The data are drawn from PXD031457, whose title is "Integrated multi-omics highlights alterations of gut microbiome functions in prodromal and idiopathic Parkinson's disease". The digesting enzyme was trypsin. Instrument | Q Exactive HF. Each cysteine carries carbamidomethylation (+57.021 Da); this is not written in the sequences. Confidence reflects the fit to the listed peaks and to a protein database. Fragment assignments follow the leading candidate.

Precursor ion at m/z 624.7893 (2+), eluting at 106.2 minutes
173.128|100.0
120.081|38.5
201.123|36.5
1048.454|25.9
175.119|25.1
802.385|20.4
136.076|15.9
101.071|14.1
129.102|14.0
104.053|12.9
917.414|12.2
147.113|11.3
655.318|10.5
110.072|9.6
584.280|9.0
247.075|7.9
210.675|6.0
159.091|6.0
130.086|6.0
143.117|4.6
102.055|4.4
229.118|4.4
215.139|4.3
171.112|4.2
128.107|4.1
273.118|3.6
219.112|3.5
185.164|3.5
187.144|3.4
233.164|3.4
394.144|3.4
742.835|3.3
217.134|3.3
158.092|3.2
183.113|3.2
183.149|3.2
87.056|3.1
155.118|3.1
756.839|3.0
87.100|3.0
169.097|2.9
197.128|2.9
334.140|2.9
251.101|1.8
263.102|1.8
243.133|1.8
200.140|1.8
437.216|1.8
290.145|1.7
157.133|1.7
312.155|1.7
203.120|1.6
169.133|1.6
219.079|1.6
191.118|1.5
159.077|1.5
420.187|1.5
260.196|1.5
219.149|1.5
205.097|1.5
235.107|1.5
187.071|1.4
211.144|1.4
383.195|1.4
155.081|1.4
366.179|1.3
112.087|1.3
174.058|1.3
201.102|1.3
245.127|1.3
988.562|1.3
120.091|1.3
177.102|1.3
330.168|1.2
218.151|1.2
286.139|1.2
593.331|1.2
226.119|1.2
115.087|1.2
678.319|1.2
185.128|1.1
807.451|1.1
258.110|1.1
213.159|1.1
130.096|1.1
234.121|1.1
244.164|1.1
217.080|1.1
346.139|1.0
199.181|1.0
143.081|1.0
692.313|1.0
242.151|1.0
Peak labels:
173.128 → a2
120.081 → imm F
201.123 → b2
1048.454 → y8
175.119 → y1
802.385 → y6
104.053 → imm M
917.414 → y7
655.318 → y5
584.280 → y4
247.075 → int(MD)
273.118 → y2-NH3
219.112 → int(FA)
394.144 → int(MDF)
158.092 → y1-NH3
183.113 → b2-H2O
334.140 → int(DFA)
263.102 → int(DF)
437.216 → y3
290.145 → y2
219.079 → int(MD-CO)
191.118 → int(FA-CO)
420.187 → y3-NH3
235.107 → int(DF-CO)
366.179 → int(FAF)
112.087 → imm R-NH3
Top candidate: TVMDFAFFDR (firm)
Calculated monoisotopic mass: 1247.5645 Da; Matched intensity: 62%; Backbone bonds with an ion: 8 of 9; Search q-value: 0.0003; Precursor neutral mass: 1247.564 Da; Residues whose order the peaks leave open: T1-V2